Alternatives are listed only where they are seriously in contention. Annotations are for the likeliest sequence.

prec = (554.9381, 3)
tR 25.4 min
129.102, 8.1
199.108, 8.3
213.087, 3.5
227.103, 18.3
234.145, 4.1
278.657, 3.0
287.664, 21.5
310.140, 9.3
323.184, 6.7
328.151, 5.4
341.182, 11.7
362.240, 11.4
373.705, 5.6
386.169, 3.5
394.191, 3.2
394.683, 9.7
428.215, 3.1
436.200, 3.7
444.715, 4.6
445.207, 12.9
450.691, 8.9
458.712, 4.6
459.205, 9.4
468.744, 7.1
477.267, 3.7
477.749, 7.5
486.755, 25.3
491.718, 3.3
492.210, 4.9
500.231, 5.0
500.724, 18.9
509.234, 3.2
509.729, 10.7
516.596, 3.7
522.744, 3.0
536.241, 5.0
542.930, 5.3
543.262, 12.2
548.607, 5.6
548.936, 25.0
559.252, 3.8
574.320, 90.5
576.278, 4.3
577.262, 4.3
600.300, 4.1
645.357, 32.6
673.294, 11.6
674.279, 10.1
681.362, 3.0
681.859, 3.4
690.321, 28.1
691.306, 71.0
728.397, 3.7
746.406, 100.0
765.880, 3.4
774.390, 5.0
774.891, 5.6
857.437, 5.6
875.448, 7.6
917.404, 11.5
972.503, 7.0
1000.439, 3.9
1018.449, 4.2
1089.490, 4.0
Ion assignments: y2 +SK at 234.145 | y3 +K at 362.240 | y4 +D at 477.267 | y5 +P at 574.320 | y5^2 at 287.664 | y6 +A at 645.357 | y6^2 at 323.184 | y7 +T at 746.406 | y7^2 at 373.705 | y8 +E at 875.448 | y9 +P at 972.503 | y9^2 at 486.755 | y12^2 +KFN at 681.362 | y14^2 +GE at 774.390 | y14^3 at 516.596 | b5 at 577.262 | b6 +N at 691.306 | b7^2 +P at 394.683 | b8 +E at 917.404 | b8^2 at 459.205 | b9 +T at 1018.449 | b9^2 at 509.729 | b10 +A at 1089.490 | y1-H2O at 129.102 | y5-H2O^2 at 278.657 | y7-H2O at 728.397 | y8-H2O at 857.437 | y9-H2O^2 at 477.749 | y14-NH3^2 at 765.880 | b5-H2O at 559.252 | b6-H2O at 673.294 | b6-NH3 at 674.279 | b7-NH3^2 at 386.169 | b8-NH3^2 at 450.691 | b9-H2O at 1000.439 | b9-H2O^2 at 500.724 | b10-H2O^2 at 536.241 | precursor-H2O^3 at 548.936 | int. PE-CO at 199.108 | int. PD at 213.087 | int. PE at 227.103 | int. PET-H2O at 310.140 | int. PET at 328.151 | int. PDK at 341.182 | int. PDKS at 428.215 | y12^2+i at 681.859 | y14^2+i at 774.891
Proposed sequence: N(deam)GEKFNPETAPDKSK
Estimated probability: 0.99
Close rivals: n/a
Modified residues: deamidation on N1; Elemental formula: C71H111N19O27; Calculated monoisotopic mass: 1661.7897 Da; Mass error: +1.7 ppm; Share of listed intensity explained: 85%; Protein: Uncharacterized protein (cbdbA1245, A0A916NZA8); Protein positions: 33-47; Protein's organism: Dehalococcoides mccartyi; Precursor neutral mass: 1661.792 Da; Order not fixed by the main ion series: G2-E3, K4-F5, S14-K15

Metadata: The sample was obtained from Dehalococcoides mccartyi CBDB1. Sample conditions: strain: CBDB1; material: cells; medium: carbonate-buffered synthetic medium with acetate, hydrogen and 1,2,3-trichlorobenzene. Enzyme used for proteolysis: trypsin.